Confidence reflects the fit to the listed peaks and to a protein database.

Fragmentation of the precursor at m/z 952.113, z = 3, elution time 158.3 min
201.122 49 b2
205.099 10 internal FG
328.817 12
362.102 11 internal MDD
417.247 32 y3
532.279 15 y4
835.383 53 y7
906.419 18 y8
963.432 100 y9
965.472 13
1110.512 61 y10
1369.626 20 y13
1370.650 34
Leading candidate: VTMDDFLNALHEVTSAFGASTDDLER (90%)
Modified residues: none | Explained intensity: 86% | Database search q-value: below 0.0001 | Observed mass: 2853.317 Da

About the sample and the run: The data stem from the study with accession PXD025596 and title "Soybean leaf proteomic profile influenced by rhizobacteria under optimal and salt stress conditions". organism=Glycine max. Sample conditions: material: leaf; setting: growth chamber, vermiculite; time: 28 days after planting. Digestion enzyme: trypsin. Mass spectrometer used: Q Exactive HF.